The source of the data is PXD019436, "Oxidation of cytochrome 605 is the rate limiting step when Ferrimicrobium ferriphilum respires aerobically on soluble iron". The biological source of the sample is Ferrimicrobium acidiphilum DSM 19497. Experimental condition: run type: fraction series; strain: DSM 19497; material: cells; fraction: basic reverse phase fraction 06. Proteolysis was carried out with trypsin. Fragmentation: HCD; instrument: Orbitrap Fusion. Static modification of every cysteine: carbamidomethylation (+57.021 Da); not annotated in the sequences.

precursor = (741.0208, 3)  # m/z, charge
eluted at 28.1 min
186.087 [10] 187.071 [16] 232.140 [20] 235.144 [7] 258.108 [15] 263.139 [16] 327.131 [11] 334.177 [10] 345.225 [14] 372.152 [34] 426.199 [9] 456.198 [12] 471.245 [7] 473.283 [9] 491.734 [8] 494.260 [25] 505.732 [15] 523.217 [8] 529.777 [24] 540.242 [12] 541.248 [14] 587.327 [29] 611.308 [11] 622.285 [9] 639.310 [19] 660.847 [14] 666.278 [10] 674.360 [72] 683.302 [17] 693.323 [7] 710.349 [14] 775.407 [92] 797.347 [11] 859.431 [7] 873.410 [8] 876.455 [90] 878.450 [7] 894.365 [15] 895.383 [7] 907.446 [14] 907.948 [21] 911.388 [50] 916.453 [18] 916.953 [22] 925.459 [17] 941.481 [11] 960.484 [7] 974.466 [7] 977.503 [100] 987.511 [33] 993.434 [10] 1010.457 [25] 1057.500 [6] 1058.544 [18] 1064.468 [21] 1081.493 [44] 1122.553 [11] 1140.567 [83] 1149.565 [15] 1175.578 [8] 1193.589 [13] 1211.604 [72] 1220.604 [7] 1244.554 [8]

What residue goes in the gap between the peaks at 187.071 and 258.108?
The step is 71.037; alanine (A) has residue mass 71.037 and matches it.

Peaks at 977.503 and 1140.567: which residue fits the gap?
The gap equals 163.064 and corresponds to tyrosine (Y), which has a residue mass of 163.063.

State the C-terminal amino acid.
That is arginine (R).

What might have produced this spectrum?
1) ADANPDVNNVAYTTTSNQLGR (99%)

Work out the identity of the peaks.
[(232.140, "y2"), (345.225, "y3"), (473.283, "y4"), (587.327, "y5"), (674.360, "y6"), (775.407, "y7"), (876.455, "y8"), (977.503, "y9"), (1140.567, "y10"), (1211.604, "y11"), (925.459, "y17^2"), (187.071, "b2"), (258.108, "b3"), (372.152, "b4"), (683.302, "b7"), (797.347, "b8"), (911.388, "b9"), (1010.457, "b10"), (1081.493, "b11"), (1244.554, "b12"), (859.431, "y8-NH3"), (960.484, "y9-NH3"), (1122.553, "y10-H2O"), (1193.589, "y11-H2O"), (916.453, "y17-H2O^2"), (916.953, "y17-NH3^2"), (666.278, "b7-NH3"), (894.365, "b9-NH3"), (993.434, "b10-NH3"), (1064.468, "b11-NH3"), (186.087, "int AN"), (327.131, "int NPD"), (334.177, "int VAY"), (426.199, "int NPDV"), (540.242, "int PDVNN"), (639.310, "int PDVNNV")]

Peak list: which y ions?
y2, y3, y4, y5, y6, y7, y8, y9, y10, y11 and y17.

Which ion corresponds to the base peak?
It is y9 at m/z 977.503: the last 9 residues (TTTSNQLGR), charge 1+.

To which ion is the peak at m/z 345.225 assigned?
Peak m/z 345.225 -> y3: the last 3 residues (LGR), charge 1+.

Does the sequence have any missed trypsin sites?
No site was missed.